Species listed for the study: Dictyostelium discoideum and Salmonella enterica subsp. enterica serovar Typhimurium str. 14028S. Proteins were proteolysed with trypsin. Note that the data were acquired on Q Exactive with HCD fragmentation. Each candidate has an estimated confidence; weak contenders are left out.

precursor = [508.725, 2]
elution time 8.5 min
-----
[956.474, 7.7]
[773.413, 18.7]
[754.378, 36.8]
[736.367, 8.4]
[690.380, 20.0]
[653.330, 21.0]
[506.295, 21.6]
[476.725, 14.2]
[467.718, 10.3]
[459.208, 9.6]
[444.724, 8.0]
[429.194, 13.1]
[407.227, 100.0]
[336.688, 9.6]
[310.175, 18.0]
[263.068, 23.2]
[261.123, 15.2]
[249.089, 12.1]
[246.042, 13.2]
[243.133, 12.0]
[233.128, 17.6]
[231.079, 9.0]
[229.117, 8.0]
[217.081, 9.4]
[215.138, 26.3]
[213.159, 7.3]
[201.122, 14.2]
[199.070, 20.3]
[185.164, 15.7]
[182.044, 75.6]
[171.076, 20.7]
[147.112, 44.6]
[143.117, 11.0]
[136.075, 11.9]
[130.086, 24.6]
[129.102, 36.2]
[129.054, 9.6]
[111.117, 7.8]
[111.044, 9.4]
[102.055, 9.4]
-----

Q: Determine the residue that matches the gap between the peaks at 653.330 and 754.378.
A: The spacing comes out at 101.048. That corresponds to threonine (T), residue mass 101.048.

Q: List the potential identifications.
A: DM(ox)TM(ox)VPYK
ID confidence: very high, 99%

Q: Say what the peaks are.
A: 129.102 -> y1-H2O+, 130.086 -> y1-NH3+, 136.075 -> Imm-Y, 147.112 -> y1+, 199.070 -> b2-CH4SO+, 263.068 -> b2+, 310.175 -> y2+, 407.227 -> y3+, 476.725 -> p-CH4SO++, 506.295 -> y4+, 653.330 -> y5+, 690.380 -> y6-CH4SO+, 736.367 -> y6-H2O+, 754.378 -> y6+

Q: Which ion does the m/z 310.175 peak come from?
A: Ion y2+ is the peak at m/z 310.175: the last 2 residues (YK), charge 1+.

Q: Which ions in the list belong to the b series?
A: b2.

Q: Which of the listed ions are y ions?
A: y1, y2, y3, y4, y5 and y6.